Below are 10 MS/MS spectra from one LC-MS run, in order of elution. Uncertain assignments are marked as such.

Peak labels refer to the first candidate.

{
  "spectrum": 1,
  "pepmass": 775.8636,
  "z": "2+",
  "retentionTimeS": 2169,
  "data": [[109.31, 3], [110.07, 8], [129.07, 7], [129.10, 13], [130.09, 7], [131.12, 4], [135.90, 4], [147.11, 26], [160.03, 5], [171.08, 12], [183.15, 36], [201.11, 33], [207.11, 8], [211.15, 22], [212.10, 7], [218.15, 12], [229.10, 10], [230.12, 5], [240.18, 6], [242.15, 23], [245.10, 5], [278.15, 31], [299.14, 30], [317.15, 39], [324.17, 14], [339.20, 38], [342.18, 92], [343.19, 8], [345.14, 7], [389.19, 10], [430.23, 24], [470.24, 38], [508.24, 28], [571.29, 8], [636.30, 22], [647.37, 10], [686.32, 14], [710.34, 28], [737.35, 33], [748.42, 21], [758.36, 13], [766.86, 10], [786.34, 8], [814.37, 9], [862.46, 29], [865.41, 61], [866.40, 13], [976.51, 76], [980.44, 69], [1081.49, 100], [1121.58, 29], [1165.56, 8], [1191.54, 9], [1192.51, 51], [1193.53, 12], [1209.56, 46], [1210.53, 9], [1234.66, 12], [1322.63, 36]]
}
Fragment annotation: y1-H2O (129.10); y1-NH3 (130.09); y1 (147.11); PI-CO internal (183.15); a2 (201.11); PI internal (211.15); QT-H2O internal (212.10); b2 (229.10); QT internal (230.12); IQ internal (242.15); y2 (278.15); b3-H2O (324.17); PIQ internal (339.20); b3 (342.18); QTN[Deamidated] internal (345.14); y3-H2O (389.19); b4 (470.24); y4 (508.24); b5 (571.29); y5 (636.30); b6 (686.32); y12^2 (710.34); y6 (737.35); parent-H2O^2 (766.86); b7 (814.37); y7 (865.41); y8 (980.44); y9 (1081.49); y10-H2O (1191.54); y10-NH3 (1192.51); y10 (1209.56); y11 (1322.63)
Peptide candidates:
1. MPIQTN[Deamidated]QTQTEMK (confidence 90%)
2. MPIQTNQ[Deamidated]TQTEMK (confidence 10%)
The fragments leave the site open.
Matched intensity: 69%

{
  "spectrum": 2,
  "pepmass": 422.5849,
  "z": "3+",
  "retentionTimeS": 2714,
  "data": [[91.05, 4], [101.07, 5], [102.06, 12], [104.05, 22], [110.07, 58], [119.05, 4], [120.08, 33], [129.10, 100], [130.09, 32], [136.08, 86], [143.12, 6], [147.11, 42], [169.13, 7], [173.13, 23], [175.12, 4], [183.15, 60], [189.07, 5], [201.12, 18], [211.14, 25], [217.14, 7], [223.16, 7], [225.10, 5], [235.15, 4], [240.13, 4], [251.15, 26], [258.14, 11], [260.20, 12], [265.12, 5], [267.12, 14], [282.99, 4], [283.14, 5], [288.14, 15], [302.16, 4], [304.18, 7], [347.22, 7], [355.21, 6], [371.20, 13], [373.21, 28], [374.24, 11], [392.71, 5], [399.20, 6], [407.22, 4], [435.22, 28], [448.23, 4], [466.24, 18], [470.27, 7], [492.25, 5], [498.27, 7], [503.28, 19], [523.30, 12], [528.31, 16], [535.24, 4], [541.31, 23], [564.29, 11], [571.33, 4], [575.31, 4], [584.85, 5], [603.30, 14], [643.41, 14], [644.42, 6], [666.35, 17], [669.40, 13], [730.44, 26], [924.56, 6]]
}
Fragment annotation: immonium M (104.05); immonium H (110.07); y1-H2O (129.10); y1-NH3 (130.09); y1 (147.11); a2 (183.15); b2 (211.14); AVS-H2O internal (240.13); AVS internal (258.14); MGV internal (288.14); LMG internal (302.16); y3 (371.20); b4 (399.20); y4 (470.27); b5 (498.27); y5-H2O (523.30); y10^2 (528.31); y5 (541.31); y11^2 (584.85); y6 (669.40); y9 (924.56)
Peptide candidates:
1. PLMGVVKAVSHK (confidence 99%)
Matched intensity: 47%

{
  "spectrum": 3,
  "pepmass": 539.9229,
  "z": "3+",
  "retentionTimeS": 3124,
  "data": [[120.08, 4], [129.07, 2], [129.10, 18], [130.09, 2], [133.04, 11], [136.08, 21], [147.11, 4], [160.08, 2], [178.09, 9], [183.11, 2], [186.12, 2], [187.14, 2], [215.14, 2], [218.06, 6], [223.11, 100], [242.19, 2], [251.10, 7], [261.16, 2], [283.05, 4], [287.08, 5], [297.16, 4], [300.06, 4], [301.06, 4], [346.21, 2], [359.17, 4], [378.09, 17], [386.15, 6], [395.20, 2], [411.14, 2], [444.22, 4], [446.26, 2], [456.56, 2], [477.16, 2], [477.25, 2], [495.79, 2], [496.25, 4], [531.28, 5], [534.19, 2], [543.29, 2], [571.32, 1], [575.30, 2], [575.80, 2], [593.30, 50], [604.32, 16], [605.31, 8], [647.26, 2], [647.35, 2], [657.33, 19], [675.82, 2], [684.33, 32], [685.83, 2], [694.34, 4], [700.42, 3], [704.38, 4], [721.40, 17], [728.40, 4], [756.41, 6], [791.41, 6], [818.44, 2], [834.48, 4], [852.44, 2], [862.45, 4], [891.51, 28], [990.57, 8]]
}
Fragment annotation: immonium C(cam) (133.04); immonium Y (136.08); C[Carbamidomethyl]G internal (218.06); a2 (223.11); LK internal (242.19); b2 (251.10); y5^2 (297.16); C[Carbamidomethyl]GC[Carbamidomethyl] internal (378.09); y3 (395.20); b3 (411.14); y8^2 (446.26); y12^3 (456.56); C[Carbamidomethyl]GC[Carbamidomethyl]V internal (477.16); y9^2 (495.79); y4 (496.25); y5-H2O (575.30); y10^2 (575.80); y5 (593.30); y11^2 (604.32); y12-NH3^2 (675.82); y12^2 (684.33); y6-NH3 (704.38); y6 (721.40); y7 (834.48); y8 (891.51); y9 (990.57)
Peptide candidates:
1. SYC[Carbamidomethyl]GC[Carbamidomethyl]VGLKPTYGR (confidence 99%)
Matched intensity: 69%

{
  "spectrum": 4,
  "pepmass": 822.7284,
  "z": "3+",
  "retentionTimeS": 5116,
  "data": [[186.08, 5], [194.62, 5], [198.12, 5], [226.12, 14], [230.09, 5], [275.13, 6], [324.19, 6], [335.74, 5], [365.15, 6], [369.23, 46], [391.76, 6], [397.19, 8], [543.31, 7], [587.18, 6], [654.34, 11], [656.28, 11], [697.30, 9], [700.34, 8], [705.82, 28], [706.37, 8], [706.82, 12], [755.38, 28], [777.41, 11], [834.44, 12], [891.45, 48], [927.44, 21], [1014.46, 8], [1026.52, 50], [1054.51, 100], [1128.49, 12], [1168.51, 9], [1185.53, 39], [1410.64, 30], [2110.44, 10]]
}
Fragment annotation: y3 (369.23); b4 (543.31); y6 (654.34); b5 (706.37); y7 (755.38); b6 (777.41); b7 (834.44); b8 (891.45); y9 (927.44); y10 (1014.46); a9 (1026.52); b9 (1054.51); y11 (1128.49); y12-NH3 (1168.51); y12 (1185.53)
Peptide candidates:
1. RC[Carbamidomethyl]LLYAGGYPKGNSGDTGNNPPR at M+2 (confidence 85%)
Matched intensity: 69%

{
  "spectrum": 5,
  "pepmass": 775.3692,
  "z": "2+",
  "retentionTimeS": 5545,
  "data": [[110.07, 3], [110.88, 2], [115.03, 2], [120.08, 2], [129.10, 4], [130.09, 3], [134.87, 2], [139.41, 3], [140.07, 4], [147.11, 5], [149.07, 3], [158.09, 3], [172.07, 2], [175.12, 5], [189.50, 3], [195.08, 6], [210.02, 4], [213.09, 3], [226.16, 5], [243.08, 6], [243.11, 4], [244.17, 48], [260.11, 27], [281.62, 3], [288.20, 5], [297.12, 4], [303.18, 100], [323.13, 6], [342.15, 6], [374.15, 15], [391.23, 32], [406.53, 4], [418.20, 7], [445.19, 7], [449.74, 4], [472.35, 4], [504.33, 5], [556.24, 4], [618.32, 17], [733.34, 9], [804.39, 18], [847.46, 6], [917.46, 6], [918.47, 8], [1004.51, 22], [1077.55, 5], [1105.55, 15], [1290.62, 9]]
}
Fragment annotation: y1-NH3 (158.09); y1 (175.12); b2-NH3 (243.08); QN internal (243.11); b2 (260.11); y2 (303.18); b3 (374.15); y3 (418.20); b4 (445.19); y5 (618.32); y6 (733.34); y7 (804.39); y8 (917.46); y10 (1105.55)
Peptide candidates:
1. MQNATSLADSLN[Deamidated]QR (confidence 98%)
Matched intensity: 51%

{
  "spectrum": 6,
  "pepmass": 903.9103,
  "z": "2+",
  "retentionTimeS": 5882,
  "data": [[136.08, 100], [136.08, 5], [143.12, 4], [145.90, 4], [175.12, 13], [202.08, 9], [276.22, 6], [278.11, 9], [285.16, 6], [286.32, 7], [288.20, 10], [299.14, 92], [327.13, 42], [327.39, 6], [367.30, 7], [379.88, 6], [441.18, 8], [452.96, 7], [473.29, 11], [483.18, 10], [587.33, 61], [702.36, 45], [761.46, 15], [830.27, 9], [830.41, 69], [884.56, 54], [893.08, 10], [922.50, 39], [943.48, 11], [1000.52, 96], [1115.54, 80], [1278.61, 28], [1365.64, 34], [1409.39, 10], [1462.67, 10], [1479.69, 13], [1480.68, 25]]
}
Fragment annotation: immonium Y (136.08); y1 (175.12); NS internal (202.08); YN internal (278.11); y2 (288.20); a2 (299.14); b2 (327.13); b3 (441.18); y4 (473.29); y5 (587.33); y6 (702.36); y7 (830.41); y8 (943.48); y9 (1000.52); y10 (1115.54); y11 (1278.61); y12 (1365.64); y13-NH3 (1462.67); y13 (1479.69)
Peptide candidates:
1. YYNSYDGLQDNGQIR at M+1 (confidence 99%)
Matched intensity: 76%

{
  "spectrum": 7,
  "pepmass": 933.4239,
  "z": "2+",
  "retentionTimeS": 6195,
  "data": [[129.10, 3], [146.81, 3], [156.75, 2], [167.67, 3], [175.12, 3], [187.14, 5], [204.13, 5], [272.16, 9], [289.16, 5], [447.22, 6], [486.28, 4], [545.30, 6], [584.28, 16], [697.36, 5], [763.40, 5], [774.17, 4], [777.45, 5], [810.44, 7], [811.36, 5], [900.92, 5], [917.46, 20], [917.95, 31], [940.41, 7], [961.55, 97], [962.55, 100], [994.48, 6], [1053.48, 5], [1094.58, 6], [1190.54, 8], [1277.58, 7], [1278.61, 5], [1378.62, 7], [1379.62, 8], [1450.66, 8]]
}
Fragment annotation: y1-H2O (129.10); y2 (204.13); y4 (447.22); y5 (584.28); y6 (697.36); y7 (810.44); y9 (1094.58)
Peptide candidates:
1. ESQDYM[Oxidation]HFLLHNEGK at M+2 (confidence 90%)
Matched intensity: 11%

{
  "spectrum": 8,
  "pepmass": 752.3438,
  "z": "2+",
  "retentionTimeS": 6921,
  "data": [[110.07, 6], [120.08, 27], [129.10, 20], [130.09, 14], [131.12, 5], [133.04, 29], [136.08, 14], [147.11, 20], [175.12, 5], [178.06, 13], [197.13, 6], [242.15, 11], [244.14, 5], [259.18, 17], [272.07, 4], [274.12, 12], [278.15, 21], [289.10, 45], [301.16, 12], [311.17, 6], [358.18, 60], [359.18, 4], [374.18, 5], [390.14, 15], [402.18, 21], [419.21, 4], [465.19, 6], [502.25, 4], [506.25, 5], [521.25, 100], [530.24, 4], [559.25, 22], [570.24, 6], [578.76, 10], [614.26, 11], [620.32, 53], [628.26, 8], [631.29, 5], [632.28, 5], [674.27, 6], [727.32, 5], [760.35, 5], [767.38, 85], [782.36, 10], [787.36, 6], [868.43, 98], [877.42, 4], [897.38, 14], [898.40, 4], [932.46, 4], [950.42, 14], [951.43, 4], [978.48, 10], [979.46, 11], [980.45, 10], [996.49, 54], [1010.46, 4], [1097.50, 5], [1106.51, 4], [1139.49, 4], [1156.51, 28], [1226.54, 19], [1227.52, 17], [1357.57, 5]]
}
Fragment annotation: immonium F (120.08); y1-H2O (129.10); y1-NH3 (130.09); immonium Y (136.08); y1 (147.11); y2 (278.15); b5 (559.25); b6 (674.27); b7 (787.36); b8 (950.42); b9 (1097.50); b10 (1226.54); b11 (1357.57)
Peptide candidates:
1. TREGN[Deamidated]DLYFEMK (confidence 90%)
Matched intensity: 18%

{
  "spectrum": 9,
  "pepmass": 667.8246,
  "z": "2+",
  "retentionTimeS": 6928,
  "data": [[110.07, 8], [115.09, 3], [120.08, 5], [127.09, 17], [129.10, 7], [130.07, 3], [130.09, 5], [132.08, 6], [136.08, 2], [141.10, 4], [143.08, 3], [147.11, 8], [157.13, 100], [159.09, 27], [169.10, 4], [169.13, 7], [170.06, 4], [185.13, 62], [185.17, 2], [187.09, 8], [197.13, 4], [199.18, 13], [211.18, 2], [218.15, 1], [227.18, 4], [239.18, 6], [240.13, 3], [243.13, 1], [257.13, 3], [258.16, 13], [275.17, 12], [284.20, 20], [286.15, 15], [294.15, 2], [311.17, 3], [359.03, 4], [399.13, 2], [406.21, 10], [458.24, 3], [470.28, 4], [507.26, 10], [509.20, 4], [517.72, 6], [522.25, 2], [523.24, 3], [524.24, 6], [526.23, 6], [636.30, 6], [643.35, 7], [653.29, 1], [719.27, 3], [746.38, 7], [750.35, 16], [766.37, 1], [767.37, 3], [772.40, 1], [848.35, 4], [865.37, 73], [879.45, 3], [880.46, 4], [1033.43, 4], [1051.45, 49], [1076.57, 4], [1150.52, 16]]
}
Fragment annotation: y1-H2O (129.10); y1-NH3 (130.09); y1 (147.11); a2 (157.13); immonium W (159.09); b2 (185.13); y2 (218.15); VW-CO internal (258.16); y3 (275.17); b3 (284.20); VW internal (286.15); y4 (406.21); b4 (470.28); y5 (507.26); y9-NH3^2 (517.72); y9^2 (526.23); y6 (636.30); y7 (750.35); y8-NH3 (848.35); y8 (865.37); y9 (1051.45); y10 (1150.52)
Peptide candidates:
1. AIVWN[Deamidated]NETMGAK (confidence 98%)
Matched intensity: 73%

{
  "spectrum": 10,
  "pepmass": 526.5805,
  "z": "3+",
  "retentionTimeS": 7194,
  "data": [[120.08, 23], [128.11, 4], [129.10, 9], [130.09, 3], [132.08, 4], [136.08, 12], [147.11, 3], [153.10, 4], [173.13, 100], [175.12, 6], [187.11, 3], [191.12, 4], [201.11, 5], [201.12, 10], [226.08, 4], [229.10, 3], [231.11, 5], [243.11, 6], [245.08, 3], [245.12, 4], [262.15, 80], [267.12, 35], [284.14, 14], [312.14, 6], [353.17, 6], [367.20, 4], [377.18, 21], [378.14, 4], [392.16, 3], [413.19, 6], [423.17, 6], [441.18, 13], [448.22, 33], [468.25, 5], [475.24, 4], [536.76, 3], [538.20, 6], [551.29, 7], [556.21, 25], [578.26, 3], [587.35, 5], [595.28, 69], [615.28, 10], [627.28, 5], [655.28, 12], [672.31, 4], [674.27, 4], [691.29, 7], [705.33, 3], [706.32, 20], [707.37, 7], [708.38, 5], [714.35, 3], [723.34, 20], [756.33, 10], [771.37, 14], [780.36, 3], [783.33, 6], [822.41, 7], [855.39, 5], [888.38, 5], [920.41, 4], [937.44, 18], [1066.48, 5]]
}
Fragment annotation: y1-H2O (129.10); y1-NH3 (130.09); immonium Y (136.08); y1 (147.11); b2-NH3 (226.08); b2 (243.11); y3 (367.20); y4 (468.25); y5-CH4SO (551.29); y5 (615.28); b6 (691.29); y6 (714.35); y7 (771.37)
Peptide candidates:
1. NQPMYGLGVM[Oxidation]TGYK at M+3 (confidence 70%)
2. N[Deamidated]QPMYGLGVM[Oxidation]TGYK at M+2 (confidence 15%)
The extra dalton could be deamidation or an isotope peak.

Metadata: Sample conditions: organism: Helicobacter pylori. The protease used was trypsin.